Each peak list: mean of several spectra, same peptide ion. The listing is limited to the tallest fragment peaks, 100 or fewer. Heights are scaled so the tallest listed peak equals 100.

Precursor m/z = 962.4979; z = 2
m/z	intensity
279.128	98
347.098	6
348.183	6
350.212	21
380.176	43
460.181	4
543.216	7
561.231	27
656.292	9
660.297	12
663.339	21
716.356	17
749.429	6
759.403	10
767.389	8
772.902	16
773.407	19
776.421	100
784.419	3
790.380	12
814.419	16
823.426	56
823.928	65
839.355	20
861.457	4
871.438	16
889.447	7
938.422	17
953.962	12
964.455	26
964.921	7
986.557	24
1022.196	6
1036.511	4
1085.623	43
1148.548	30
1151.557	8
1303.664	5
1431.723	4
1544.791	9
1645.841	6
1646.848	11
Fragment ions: 279.128 = y2 +PY, 380.176 = y3 +T, 839.355 = y7, 938.422 = y8 +V, 1148.548 = y10 +PI, 350.212 = b3 +VHL, 663.339 = b6 +PSE, 776.421 = b7 +I, 986.557 = b9 +PI, 1085.623 = b10 +V, 1431.723 = b13 +GC(+57.02)E, 716.356 = b13²⁺, 1544.791 = b14 +I, 772.902 = b14²⁺, 1645.841 = b15 +T, 823.426 = b15²⁺, 814.419 = b15-H2O²⁺, 953.962 = precursor-NH3²⁺, 347.098 = int(GC(+57.02)E), 460.181 = int(GC(+57.02)EI), 656.292 = int(PIVGC(+57.02)E), 773.407 = b14²⁺ iso1, 823.928 = b15²⁺ iso1, 1646.848 = b15 iso1
Peptide call: VHLPSEIPIVGC(+57.02)EITPY - 99%
Modified residues: carbamidomethylation on C12; Monoisotopic mass: 1922.9812 Da; Backbone bonds with an ion: 8 of 16

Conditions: The analysed material came from Zea mays. These are CID spectra.